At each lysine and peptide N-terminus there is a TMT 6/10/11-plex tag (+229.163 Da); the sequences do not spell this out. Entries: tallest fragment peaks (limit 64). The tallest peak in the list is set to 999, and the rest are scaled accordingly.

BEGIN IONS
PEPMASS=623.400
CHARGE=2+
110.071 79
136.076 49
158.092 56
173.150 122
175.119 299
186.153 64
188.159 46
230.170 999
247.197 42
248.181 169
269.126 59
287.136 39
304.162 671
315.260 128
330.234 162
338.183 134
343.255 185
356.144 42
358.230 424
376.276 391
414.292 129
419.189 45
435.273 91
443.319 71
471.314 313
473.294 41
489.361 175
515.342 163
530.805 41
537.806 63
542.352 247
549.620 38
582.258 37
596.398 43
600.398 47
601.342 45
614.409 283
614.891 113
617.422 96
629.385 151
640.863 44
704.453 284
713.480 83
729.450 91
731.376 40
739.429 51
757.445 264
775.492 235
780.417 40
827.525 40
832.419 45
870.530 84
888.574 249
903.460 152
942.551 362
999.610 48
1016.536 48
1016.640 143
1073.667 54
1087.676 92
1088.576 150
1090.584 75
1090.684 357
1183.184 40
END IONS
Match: QLASQLK
Confidence in the match: 0.99
Modifications: only the fixed ones
Calculated mass: 1244.7858 Da
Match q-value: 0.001
Measured neutral mass: 1244.785 Da
Stretches of unproven order: none
Peak identities: tag ion = 230.170, ASQ-H2O internal = 269.126, ASQ internal = 287.136, a(1) = 330.234, b(1) = 358.230, y(1) = 376.276, a(2) = 443.319, b(2) = 471.314, y(2) = 489.361, b(3) = 542.352, y(3)-NH3 = 600.398, precursor-NH3^2 = 614.891, y(3) = 617.422, b(4) = 629.385, y(4) = 704.453, a(5) = 729.450, b(5)-H2O = 739.429, b(5) = 757.445, y(5) = 775.492, b(6) = 870.530, y(6) = 888.574

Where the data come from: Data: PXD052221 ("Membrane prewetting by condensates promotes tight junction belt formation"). Organism: Canis lupus familiaris. Conditions of this sample: strain: MDCK-II. The proteins underwent trypsin digestion. Note that the instrument was Orbitrap Fusion Lumos.